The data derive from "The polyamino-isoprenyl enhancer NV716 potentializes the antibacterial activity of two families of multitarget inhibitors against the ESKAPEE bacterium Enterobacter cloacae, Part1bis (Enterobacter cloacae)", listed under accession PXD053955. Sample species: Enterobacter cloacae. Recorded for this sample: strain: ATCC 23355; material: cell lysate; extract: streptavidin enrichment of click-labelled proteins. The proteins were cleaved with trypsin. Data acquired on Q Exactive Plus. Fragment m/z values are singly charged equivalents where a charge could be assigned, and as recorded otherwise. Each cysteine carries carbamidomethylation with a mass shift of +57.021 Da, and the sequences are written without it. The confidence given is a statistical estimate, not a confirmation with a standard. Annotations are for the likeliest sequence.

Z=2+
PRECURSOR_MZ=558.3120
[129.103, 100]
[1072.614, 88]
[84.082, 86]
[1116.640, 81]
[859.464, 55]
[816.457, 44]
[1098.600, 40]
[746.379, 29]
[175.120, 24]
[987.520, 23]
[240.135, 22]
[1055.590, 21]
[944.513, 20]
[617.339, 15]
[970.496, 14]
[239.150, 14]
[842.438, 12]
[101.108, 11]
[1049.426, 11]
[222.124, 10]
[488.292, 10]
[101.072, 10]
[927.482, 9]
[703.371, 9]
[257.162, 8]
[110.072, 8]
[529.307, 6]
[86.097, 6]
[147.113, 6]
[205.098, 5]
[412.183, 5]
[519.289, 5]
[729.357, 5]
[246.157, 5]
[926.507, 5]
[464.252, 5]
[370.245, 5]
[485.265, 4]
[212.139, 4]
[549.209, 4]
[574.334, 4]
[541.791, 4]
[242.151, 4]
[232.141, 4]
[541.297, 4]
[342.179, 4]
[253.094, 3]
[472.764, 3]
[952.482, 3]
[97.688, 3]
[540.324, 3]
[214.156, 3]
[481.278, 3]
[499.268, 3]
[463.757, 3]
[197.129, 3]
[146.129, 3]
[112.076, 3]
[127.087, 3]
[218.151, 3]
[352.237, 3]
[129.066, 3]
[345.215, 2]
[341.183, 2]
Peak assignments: y1 +R (175.120) | y2 +A (246.157) | y4 +AK[+43.0058] (488.292) | y5 +E (617.339) | y6 +E (746.379) | y7 +L (859.464) | y8 +Q (987.520) | b2 +KQ (257.162) | b3 +L (370.245) | y6-NH3 (729.357) | y7-NH3 (842.438) | y8-NH3 (970.496) | y8-H2O(2+) (485.265) | b2-H2O (239.150) | b2-NH3 (240.135) | b3-H2O (352.237) | b4-H2O (481.278) | b6-H2O(2+) (341.183) | a1 (101.108) | imm K-NH3 (84.082) | imm L/I (86.097) | imm Q (101.072)
Plausible peptides: {"KQLEEAK[+43.0058]AR": 0.90}
Theoretical neutral mass: 1114.6095 Da
Bonds covered: 7 of 8